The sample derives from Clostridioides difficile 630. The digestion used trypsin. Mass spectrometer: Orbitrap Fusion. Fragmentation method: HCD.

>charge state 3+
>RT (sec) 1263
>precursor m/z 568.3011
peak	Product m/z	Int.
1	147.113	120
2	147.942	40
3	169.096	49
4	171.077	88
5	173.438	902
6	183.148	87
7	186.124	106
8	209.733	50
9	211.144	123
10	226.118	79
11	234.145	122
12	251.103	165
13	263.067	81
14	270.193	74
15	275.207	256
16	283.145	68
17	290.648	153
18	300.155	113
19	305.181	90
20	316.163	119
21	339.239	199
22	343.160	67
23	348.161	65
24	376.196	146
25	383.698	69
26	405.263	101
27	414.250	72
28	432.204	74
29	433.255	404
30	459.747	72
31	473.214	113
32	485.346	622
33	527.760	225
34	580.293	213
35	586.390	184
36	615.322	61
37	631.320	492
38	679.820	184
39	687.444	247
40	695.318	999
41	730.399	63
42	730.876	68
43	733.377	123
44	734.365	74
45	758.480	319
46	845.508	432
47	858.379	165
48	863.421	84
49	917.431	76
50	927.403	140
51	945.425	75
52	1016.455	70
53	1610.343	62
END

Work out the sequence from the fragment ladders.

Given a precursor m/z of 568.3011 and a charge of 3+, the neutral mass equals 1701.881 Da.

y fragments, read from the C-terminus, starting with one water and one proton (19.018):
y1 147.113: +128.095 = K
y2 275.207: +128.094 = K
y4 485.346: +210.139 = a gap that could be L/I + P
y5 586.390: +101.044 = T
y6 687.444: +101.054 = T
y7 758.480: +71.036 = A
y8 845.508: +87.028 = S
The last y ion falls 857.38 short of MH+, which corresponds to an open gap

From a start of one proton (1.007), the b ions read from the N-terminal end:
b2 270.193: +269.186 = a gap that could be L/I + R
b3 433.255: +163.062 = Y
b4 580.293: +147.038 = M(+15.99)
b5 695.318: +115.025 = D
b6 858.379: +163.061 = Y
b7 945.425: +87.046 = S
b8 1016.455: +71.030 = A

Reading, N- to C-terminus: [gap 269.186]YM[+15.9949]DYSATT[gap 210.139]KK (unresolved stretches are given as masses).

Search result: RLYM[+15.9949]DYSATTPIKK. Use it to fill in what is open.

The gap of 269.186 is RL, calculated 269.185.
The gap of 210.139 is PI, calculated 210.137.
Peptide mass: 1701.876 Da (calculated).

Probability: 99%
Peak identities:
147.11,y1
183.15,internal-PI-CO
211.14,internal-PI
251.10,internal-YS
270.19,b2
275.21,y2
290.65,b4++
300.16,internal-TTP
339.24,internal-PIK
348.16,b5++
405.26,a3
414.25,y8-H2O++
433.26,b3
473.21,b7++
485.35,y4
580.29,b4
586.39,y5
631.32,b5-CH4SO
687.44,y6
695.32,b5
758.48,y7
845.51,y8
858.38,b6
927.40,b7-H2O
945.43,b7
1016.46,b8